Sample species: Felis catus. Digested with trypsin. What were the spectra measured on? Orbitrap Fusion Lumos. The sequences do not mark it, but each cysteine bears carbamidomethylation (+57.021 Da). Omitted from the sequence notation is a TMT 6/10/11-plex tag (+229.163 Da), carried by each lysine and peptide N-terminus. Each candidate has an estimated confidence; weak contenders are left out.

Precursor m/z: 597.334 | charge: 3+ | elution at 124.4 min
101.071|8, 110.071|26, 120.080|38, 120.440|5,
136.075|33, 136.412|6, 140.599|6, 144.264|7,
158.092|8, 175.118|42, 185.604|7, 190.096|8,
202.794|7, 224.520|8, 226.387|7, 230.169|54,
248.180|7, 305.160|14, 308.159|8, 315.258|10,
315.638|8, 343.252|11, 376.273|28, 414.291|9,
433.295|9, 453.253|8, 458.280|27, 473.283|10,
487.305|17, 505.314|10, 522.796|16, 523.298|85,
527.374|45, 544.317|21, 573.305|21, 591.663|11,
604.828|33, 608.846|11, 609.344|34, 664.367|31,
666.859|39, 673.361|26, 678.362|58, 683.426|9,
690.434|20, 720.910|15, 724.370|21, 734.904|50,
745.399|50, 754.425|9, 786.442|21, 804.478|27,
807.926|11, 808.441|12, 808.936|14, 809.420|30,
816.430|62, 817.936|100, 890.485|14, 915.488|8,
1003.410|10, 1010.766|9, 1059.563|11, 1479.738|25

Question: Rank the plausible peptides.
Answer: LDDKDYFLFR (0.99)

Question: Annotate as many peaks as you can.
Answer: 120.080 = Imm-F | 136.075 = Imm-Y | 158.092 = y(1)-NH3 | 175.118 = y(1) | 230.169 = tag ion | 305.160 = y(2)-NH3 | 315.258 = a(1) | 343.252 = b(1) | 458.280 = b(2) | 523.298 = b(5)++ | 573.305 = b(3) | 604.828 = b(6)++ | 609.344 = y(7)++ | 666.859 = y(8)++ | 678.362 = b(7)++ | 724.370 = y(9)++ | 734.904 = b(8)++ | 745.399 = y(5) | 808.441 = b(9)++ | 808.936 = b(9)++ 13C

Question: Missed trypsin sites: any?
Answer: 1, C-terminal to K4.

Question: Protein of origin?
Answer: 10 kDa heat shock protein, mitochondrial (A0ABI7YC17), residues 214 to 223; it is shared, with other genes numbering 1.

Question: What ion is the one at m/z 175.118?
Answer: m/z 175.118 is due to y(1), that is, the last residue (R), charge 1+.

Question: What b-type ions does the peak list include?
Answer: b1, b2, b3, b5, b6, b7, b8 and b9.